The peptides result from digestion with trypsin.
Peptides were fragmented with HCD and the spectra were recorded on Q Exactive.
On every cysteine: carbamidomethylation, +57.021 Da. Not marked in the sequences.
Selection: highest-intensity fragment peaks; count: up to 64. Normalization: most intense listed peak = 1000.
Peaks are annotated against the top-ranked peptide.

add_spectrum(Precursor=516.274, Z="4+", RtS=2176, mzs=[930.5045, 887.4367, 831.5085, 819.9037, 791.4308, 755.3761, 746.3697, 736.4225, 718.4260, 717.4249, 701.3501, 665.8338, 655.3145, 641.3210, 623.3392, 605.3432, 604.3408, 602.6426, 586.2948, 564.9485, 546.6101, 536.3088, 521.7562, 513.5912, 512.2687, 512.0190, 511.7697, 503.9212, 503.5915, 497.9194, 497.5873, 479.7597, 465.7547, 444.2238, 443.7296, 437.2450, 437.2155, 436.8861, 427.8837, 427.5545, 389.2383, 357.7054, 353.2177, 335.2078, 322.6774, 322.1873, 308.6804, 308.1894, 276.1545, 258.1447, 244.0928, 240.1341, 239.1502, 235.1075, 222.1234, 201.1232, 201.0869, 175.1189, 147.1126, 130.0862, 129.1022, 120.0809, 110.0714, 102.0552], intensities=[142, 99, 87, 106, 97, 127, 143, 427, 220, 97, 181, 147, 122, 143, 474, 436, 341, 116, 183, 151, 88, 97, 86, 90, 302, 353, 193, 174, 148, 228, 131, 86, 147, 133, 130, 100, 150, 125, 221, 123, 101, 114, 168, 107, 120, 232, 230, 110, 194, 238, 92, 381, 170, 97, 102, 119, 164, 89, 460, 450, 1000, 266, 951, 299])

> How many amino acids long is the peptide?
Length: 19 residues.

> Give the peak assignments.
y_1	147.1126
y_2	276.1545
y_3	389.2383
y_4	536.3088
y_5	623.3392
y_6	736.4225
y_7 2+	437.2450
y_8	930.5045
y_8 2+	465.7547
y_12 2+	665.8338
y_12 3+	444.2238
y_13 2+	701.3501
y_14 3+	513.5912
y_16 3+	564.9485
y_17 3+	602.6426
y_1-H2O	129.1022
y_1-NH3	130.0862
y_2-H2O	258.1447
b_2-H2O	239.1502
b_2-NH3	240.1341
b_2-H2O 2+	120.0809
b_3-NH3	353.2177
b_6-H2O 2+	322.1873
b_6-NH3 2+	322.6774
b_7-H2O 2+	357.7054
b_9-NH3	887.4367
b_9-H2O 2+	443.7296
b_12-H2O 2+	586.2948
b_13-NH3 2+	655.3145
b_15-NH3 2+	755.3761
prec-H2O 4+	511.7697
prec-NH3 4+	512.0190
int. LS	201.1232
int. SF	235.1075
int. AGD	244.0928
int. EGHL	437.2155
imm E	102.0552
imm H	110.0714
prec-NH3 4+ iso1	512.2687

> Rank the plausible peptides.
* QKLGPHAGDVEGHLSFLEK [almost certain]